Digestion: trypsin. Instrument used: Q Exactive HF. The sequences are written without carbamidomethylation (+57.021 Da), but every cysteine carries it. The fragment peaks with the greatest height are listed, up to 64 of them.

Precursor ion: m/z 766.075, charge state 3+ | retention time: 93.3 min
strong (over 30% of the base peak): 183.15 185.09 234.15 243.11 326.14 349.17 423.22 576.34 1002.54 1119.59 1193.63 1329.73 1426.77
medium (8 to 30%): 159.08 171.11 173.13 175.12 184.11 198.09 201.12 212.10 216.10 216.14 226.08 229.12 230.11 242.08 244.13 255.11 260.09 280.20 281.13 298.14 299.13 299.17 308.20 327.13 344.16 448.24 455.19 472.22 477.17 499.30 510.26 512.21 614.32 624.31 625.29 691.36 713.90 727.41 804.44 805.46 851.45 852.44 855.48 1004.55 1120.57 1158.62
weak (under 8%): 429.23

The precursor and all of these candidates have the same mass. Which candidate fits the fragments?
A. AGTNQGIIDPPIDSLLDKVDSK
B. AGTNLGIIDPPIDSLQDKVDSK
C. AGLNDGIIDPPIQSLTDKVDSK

A; AGTNQGIIDPPIDSLLDKVDSK. For the b and y ions, the match counts are 14 for A, 7 for B and 6 for C.

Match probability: 0.99
Ions assigned:
234.15: y2
349.17: y3
448.24: y4
576.34: y5
691.36: y6
804.44: y7
1004.55: y9
1119.59: y10
1329.73: y12
1426.77: y13
713.90: y13^2
230.11: b3
344.16: b4
472.22: b5
216.14: y2-18
212.10: b3-18
326.14: b4-18
327.13: b4-17
455.19: b5-17
512.21: b6-17
624.31: b7-18
625.29: b7-17
852.44: b9-18
159.08: int. GT
171.11: int. GI
173.13: int. SL-28
198.09: int. TN-18
201.12: int. SL
216.10: int. TN
229.12: int. ID
243.11: int. NQ
244.13: int. DK
299.17: int. QGI
308.20: int. PPI
423.22: int. IDPP
429.23: int. IDSL
510.26: int. PPIDS